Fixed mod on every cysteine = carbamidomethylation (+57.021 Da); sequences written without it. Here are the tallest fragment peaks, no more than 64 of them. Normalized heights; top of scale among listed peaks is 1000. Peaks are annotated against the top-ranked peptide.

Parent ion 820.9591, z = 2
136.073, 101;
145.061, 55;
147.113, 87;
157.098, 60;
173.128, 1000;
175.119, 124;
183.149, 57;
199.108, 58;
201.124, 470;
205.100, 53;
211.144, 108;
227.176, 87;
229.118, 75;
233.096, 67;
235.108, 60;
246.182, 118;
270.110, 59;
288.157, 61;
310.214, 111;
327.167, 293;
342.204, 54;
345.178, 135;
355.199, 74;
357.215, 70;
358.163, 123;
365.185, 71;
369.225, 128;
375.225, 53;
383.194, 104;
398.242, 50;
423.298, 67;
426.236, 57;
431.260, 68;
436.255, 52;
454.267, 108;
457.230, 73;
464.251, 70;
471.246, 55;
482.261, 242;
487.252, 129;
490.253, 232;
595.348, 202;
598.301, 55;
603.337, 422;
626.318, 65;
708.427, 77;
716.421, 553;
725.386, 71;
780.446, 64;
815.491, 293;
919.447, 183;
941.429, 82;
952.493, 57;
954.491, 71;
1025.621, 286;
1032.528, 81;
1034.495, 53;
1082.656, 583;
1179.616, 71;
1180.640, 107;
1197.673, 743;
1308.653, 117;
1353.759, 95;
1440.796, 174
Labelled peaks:
| m/z | ion |
|---|---|
| 147.113 | y(1) |
| 246.182 | y(2) |
| 375.225 | y(3) |
| 490.253 | y(4) |
| 603.337 | y(5) |
| 716.421 | y(6) |
| 815.491 | y(7) |
| 1025.621 | y(9) |
| 1082.656 | y(10) |
| 1197.673 | y(11) |
| 1353.759 | y(13) |
| 1440.796 | y(14) |
| 201.124 | b(2) |
| 288.157 | b(3) |
| 345.178 | b(4) |
| 357.215 | y(3)-H2O |
| 1180.640 | y(11)-NH3 |
| 327.167 | b(4)-H2O |
| 426.236 | b(5)-H2O |
| 173.128 | a(2) |
| 145.061 | internal SG |
| 157.098 | internal GV |
| 183.149 | internal PL-CO |
| 211.144 | internal PL |
| 227.176 | internal IL |
| 229.118 | internal LD |
| 270.110 | internal N[Deamidated]GP |
| 310.214 | internal PLV |
| 342.204 | internal ILD |
| 358.163 | internal LDE |
| 383.194 | internal N[Deamidated]GPL |
| 423.298 | internal PLVI |
| 457.230 | internal LDEV |
| 471.246 | internal ILDE |
Rank 1: TVSGVN[Deamidated]GPLVILDEVK [very strong, 99%]
Modified residues: deamidation on N6; Precursor error: +0.2 ppm; Intensity explained: 72%; Bonds covered: 13 of 15; Measured neutral mass: 1639.904 Da; Stretches of unproven order: T1-V2, P8-L9

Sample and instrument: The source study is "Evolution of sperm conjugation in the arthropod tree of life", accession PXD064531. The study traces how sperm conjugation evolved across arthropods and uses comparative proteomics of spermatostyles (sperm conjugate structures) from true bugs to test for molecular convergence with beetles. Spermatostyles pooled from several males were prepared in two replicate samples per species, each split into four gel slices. Sample details: organism: Cuerna striata; material: spermatostyles (pooled from several males); extract: SDS-PAGE gel slice, in-gel tryptic digest; fraction: gel slice 3. enzyme=trypsin. Spectra were acquired on Orbitrap Fusion Lumos.